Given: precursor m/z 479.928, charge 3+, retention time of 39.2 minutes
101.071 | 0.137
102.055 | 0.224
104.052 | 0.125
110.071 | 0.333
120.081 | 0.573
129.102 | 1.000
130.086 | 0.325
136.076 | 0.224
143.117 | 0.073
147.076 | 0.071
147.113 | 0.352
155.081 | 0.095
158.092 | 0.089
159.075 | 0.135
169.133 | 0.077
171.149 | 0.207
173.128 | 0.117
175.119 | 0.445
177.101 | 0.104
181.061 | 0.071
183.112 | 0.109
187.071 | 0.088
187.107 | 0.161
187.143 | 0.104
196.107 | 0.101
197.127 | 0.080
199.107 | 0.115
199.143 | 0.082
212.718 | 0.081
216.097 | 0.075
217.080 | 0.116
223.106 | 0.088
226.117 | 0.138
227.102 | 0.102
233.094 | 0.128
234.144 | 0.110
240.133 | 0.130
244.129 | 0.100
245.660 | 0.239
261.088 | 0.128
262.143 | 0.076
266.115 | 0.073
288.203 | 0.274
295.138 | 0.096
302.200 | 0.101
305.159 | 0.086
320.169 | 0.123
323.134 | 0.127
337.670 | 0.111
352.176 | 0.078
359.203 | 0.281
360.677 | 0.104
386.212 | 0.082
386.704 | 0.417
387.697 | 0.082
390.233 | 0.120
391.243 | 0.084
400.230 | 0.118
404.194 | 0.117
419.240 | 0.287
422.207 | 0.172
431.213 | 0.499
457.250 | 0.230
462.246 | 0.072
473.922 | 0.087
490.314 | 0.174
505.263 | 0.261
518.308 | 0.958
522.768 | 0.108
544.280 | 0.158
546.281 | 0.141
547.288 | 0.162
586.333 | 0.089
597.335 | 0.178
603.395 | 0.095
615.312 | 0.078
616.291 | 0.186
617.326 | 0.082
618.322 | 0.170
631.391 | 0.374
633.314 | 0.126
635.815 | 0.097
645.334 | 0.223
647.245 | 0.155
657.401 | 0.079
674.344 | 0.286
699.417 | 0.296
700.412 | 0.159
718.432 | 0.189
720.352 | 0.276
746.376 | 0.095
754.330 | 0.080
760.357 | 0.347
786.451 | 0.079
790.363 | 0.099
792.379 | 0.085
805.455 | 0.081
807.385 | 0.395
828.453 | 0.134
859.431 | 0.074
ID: YRVVLSSQDKDK, 99%
Elemental formula: C62H104N18O21
Calculated monoisotopic mass: 1436.7623 Da
Cleavages seen: 10 of 11
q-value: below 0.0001
Protein: BOS complex subunit NOMO1 (Nomo1, Q6GQT9)
Protein positions: 421-432
Measured neutral mass: 1436.762 Da
Peak labels:
129.102: y1-H2O
518.308: b4
807.385: y7
631.391: b5
147.113: y1
130.086: y1-NH3
419.240: b3
720.352: y6
505.263: y4
136.076: Imm-Y
718.432: b6
616.291: y5-NH3
490.314: a4
187.107: y3-NH3 2+
700.412: b6-H2O
101.071: Imm-Q
633.314: y5
320.169: b2
390.233: y3
404.194: y7 2+
360.677: y6 2+
244.129: y2-H2O
790.363: y7-NH3
603.395: a5
473.922: parent-H2O 3+
391.243: a3
805.455: b7
615.312: y5-H2O
262.143: y2

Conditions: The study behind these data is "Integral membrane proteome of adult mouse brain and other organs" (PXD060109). The origin of the sample is Mus musculus. Sample conditions: genotype: wild type; material: bladder; extract: integral membrane fraction (carbonate-extracted); time: adult. For digestion, trypsin was used.